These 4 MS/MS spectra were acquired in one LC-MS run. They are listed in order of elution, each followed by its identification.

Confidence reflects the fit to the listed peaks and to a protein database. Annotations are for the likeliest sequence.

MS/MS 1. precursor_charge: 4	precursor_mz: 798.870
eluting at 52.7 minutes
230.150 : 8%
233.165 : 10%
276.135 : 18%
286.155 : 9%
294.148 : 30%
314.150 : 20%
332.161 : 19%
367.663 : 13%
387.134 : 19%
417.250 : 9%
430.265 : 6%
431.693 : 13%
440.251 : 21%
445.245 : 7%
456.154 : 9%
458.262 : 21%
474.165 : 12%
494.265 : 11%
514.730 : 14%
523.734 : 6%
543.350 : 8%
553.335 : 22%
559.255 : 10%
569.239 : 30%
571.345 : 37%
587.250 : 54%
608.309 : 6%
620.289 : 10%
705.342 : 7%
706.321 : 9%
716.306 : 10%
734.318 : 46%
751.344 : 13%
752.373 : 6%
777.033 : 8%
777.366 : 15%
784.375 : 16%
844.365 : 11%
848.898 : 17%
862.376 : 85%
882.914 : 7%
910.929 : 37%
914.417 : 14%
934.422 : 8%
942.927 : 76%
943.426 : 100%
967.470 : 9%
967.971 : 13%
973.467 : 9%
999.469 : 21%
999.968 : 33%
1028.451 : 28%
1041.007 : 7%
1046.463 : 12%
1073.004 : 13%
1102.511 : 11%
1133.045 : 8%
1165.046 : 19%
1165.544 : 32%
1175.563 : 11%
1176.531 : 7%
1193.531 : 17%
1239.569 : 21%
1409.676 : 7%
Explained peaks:
* 294.148 = y2 +M[Oxidation]K
* 494.265 = y4 +SI
* 608.309 = y5 +N
* 973.467 = y8 +TTY
* 1102.511 = y9 +E
* 1239.569 = y10 +H
* 620.289 = y10^2
* 1409.676 = y12 +GI
* 705.342 = y12^2
* 784.375 = y14^2 +SA
* 848.898 = y15^2 +E
* 914.417 = y16^2 +M
* 942.927 = y17^2 +G
* 999.469 = y18^2 +L
* 1073.004 = y19^2 +F
* 1165.046 = y21^2 +PS
* 777.033 = y21^3
* 387.134 = b3 +C[Carbamidomethyl]PE
* 474.165 = b4 +S
* 587.250 = b5 +L
* 734.318 = b6 +F
* 862.376 = b7 +Q
* 1046.463 = b9 +PS
* 1193.531 = b10 +F
* 230.150 = y2-CH4SO
* 430.265 = y4-CH4SO
* 1175.563 = y10-CH4SO
* 752.373 = y14-CH4SO^2
* 910.929 = y17-CH4SO^2
* 934.422 = y17-NH3^2
* 967.470 = y18-CH4SO^2
* 1041.007 = y19-CH4SO^2
* 1133.045 = y21-CH4SO^2
* 456.154 = b4-H2O
* 569.239 = b5-H2O
* 716.306 = b6-H2O
* 844.365 = b7-H2O
* 1028.451 = b9-H2O
* 559.255 = a5
* 706.321 = a6
* 276.135 = int FQ
* 314.150 = int PSF-H2O
* 332.161 = int PSF
* 445.245 = int PSFL
* 777.366 = y21^3+i
* 943.426 = y17^2+i
* 967.971 = y18-CH4SO^2+i
* 999.968 = y18^2+i
* 1165.544 = y21^2+i
Interpretation: C[Carbamidomethyl]PESLFQPSFLGMESAGIHETTYNSIM[Oxidation]K isolated at M+2
Conf.: 0.95
Competing matches: none
PTMs: carbamidomethylation on C1 and oxidation on M27 | Precursor neutral mass: 3191.451 Da (M+2 peak) | Stretches of unproven order: C1-E3, P8-S9, S15-A16, G17-I18, T21-Y23, S25-I26, M27-K28

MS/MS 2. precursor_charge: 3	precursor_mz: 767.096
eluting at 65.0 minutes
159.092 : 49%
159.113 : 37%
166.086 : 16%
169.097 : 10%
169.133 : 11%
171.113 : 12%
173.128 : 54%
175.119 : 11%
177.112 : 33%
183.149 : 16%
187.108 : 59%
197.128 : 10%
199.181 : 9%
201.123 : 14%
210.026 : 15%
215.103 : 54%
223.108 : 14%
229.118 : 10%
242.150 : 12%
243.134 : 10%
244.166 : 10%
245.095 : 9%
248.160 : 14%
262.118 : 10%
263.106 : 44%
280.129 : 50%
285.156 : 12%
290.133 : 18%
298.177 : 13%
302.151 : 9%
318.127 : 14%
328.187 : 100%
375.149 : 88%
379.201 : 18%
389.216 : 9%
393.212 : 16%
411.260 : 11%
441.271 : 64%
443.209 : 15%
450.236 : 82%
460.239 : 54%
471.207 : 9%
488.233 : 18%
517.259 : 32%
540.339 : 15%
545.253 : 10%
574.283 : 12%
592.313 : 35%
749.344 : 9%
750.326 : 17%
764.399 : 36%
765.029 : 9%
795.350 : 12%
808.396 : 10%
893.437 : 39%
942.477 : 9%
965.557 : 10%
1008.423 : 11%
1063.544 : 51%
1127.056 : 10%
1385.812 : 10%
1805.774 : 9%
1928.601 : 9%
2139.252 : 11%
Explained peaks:
* 248.160 = y2 +TK
* 379.201 = y3 +M
* 592.313 = y6 +GGV
* 764.399 = y8 +TA
* 893.437 = y9 +E
* 1063.544 = y11 +GI
* 215.103 = b2 +DV
* 328.187 = b3 +L
* 441.271 = b4 +L
* 540.339 = b5 +V
* 187.108 = a2
* 285.156 = int AGGV
* 298.177 = int PLS
* 411.260 = int PLSL
Interpretation: DVLLVDVAPLSLGIETAGGVMTK isolated at M+1
Conf.: 0.90
Competing matches: none
PTMs: none | Precursor neutral mass: 2298.266 Da (M+1 peak) | Stretches of unproven order: D1-V2, D6-L12, G13-I14, T16-A17, G18-V20, T22-K23

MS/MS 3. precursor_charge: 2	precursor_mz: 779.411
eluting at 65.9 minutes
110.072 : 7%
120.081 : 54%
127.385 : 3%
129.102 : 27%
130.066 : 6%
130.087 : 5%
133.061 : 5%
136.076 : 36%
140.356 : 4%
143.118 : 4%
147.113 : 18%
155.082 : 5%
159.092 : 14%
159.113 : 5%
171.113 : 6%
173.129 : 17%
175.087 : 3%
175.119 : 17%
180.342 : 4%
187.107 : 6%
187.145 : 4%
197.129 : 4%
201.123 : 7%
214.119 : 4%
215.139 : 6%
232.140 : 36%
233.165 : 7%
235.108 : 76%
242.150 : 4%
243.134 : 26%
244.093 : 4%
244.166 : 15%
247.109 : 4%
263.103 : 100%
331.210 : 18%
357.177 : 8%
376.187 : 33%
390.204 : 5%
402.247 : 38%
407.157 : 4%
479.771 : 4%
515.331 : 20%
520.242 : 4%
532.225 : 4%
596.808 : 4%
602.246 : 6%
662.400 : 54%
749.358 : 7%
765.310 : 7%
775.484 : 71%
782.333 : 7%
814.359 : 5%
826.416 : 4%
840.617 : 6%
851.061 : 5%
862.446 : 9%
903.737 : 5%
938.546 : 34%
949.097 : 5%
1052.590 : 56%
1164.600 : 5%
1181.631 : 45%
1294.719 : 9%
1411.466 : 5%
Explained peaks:
* 175.119 = y1 +R
* 232.140 = y2 +G
* 331.210 = y3 +V
* 402.247 = y4 +A
* 515.331 = y5 +L
* 662.400 = y6 +F
* 775.484 = y7 +I
* 938.546 = y8 +Y
* 1052.590 = y9 +N
* 1181.631 = y10 +E
* 1294.719 = y11 +L
* 263.103 = b2 +DF
* 376.187 = b3 +L
* 782.333 = b6 +ENY
* 1164.600 = y10-NH3
* 602.246 = b5-NH3
* 765.310 = b6-NH3
* 235.108 = a2
* 143.118 = int AV-CO
* 171.113 = int AV
* 215.139 = int LE-CO
* 243.134 = int LE
* 244.093 = int EN
* 357.177 = int LEN
* 390.204 = int FLE
* 407.157 = int ENY
* 520.242 = int LENY
* 120.081 = imm(F)
* 136.076 = imm(Y)
Interpretation: DFLENYIFLAVGR isolated at M+1
Conf.: 0.99
Competing matches: none
PTMs: none | Precursor neutral mass: 1556.807 Da (M+1 peak) | Stretches of unproven order: D1-F2

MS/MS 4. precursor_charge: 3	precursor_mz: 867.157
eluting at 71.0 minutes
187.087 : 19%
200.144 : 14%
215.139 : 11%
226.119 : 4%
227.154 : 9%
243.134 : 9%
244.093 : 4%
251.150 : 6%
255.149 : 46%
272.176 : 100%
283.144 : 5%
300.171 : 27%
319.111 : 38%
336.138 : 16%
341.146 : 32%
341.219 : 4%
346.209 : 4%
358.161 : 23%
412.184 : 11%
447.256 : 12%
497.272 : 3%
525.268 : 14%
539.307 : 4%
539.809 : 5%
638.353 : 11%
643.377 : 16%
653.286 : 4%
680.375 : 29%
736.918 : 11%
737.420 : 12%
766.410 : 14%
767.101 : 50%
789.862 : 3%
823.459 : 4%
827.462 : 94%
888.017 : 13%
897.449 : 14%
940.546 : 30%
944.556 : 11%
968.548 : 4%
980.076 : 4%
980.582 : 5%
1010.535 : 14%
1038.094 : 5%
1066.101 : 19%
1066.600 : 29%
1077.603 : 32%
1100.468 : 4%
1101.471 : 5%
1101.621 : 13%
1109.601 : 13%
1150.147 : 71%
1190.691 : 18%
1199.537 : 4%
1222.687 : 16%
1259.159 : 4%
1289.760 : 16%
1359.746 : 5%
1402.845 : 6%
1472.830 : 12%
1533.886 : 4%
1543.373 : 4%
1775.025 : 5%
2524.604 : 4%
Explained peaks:
* 346.209 = y3 +AQK
* 447.256 = y4 +T
* 643.377 = y6 +PV
* 827.462 = y8 +PS
* 940.546 = y9 +L
* 1077.603 = y10 +H
* 539.307 = y10^2
* 1190.691 = y11 +I
* 1289.760 = y12 +V
* 1402.845 = y13 +I
* 1533.886 = y14 +M
* 1775.025 = y16 +LQ
* 888.017 = y16^2
* 944.556 = y17^2 +L
* 980.076 = y18^2 +A
* 1066.101 = y20^2 +GD
* 1101.621 = y21^2 +A
* 1150.147 = y22^2 +P
* 767.101 = y22^3
* 300.171 = b2 +WL
* 272.176 = a2
* 226.119 = int PAG
* 244.093 = int AGD
* 251.150 = int IH
* 341.146 = int PAGD
* 412.184 = int PAGDA
* 497.272 = int PVTAQ
* 525.268 = int PAGDAL
* 539.809 = y10^2+i
* 980.582 = y18^2+i
* 1066.600 = y20^2+i
Interpretation: WLPAGDALLQMIVIHLPSPVTAQK isolated at M+1
Conf.: 0.99
Competing matches: none
PTMs: none | Precursor neutral mass: 2598.449 Da (M+1 peak) | Stretches of unproven order: W1-L2, G5-D6, L9-Q10, P17-S18, P19-V20, A22-K24

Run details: Gonad tissue sonicated in 6 M urea, reduced (TCEP), alkylated (iodoacetamide), trypsin digested, desalted on Macrospin C18; 90 min C18 nanoLC gradient on Q Exactive HF, data-dependent MS/MS, technical triplicates. The sample: organism: Panopea generosa; material: gonad. The digest was prepared with trypsin. Fragmentation type: HCD.